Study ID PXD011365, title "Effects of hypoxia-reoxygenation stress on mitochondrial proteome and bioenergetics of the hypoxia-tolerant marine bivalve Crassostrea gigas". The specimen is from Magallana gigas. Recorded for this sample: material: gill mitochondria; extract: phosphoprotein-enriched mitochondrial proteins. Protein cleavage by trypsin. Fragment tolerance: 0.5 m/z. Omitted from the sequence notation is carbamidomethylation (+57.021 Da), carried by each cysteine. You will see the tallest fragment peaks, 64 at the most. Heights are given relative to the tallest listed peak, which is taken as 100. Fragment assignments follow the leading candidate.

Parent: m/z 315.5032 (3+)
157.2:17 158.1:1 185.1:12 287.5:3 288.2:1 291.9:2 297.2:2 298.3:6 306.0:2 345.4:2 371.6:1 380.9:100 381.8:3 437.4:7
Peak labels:
y4++	287.5
y5++ +D	345.4
y6++ +A	380.9
y7++ +L	437.4
b2 +AL	185.1
a2 or y1-H2O	157.2
Sequences that fit:
  ALADYVHR, secure
Theoretical neutral mass: 943.4876 Da
Precursor mass error: +0.2 ppm
Intensity explained: 89%
Backbone bonds with an ion: 4 of 7
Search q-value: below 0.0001
Order taken from the database: Y5-R8